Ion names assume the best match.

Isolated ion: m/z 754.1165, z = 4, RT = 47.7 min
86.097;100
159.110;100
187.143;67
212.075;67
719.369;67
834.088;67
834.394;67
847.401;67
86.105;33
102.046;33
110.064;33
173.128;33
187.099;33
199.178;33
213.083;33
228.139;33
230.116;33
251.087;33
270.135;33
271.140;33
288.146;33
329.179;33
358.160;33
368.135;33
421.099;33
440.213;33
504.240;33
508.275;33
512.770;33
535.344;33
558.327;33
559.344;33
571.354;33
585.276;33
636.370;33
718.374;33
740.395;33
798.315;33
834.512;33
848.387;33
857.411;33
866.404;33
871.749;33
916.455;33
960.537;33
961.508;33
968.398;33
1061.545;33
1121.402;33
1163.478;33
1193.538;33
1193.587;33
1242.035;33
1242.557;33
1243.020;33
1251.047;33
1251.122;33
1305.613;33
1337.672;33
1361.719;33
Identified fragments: {"y5": 558.327, "y6": 718.374, "y7": 847.401, "y9": 1061.545, "y11": 1337.672, "y19++": 1193.538, "y21+++": 871.749, "y20-NH3++": 1242.035, "a2": 159.110, "imm L/I": 86.097}
Sequence: SVTLINNENNERYEFETIEC(cam)TRGPK (90%)
Formula: C127H201N37O46S | Calculated monoisotopic mass: 3012.4247 Da | Precursor error: +4.0 ppm | Cleavages seen: 7 of 24 | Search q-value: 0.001 | Neutral mass: 3012.437 Da | Stretches of unproven order: S1-L4, I5-N6, N7-E14, F15-E16, T17-I18, T21-K25

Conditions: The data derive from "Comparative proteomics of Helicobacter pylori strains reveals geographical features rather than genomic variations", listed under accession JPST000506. Conditions of this sample: organism: Helicobacter pylori. Cleavage enzyme: trypsin.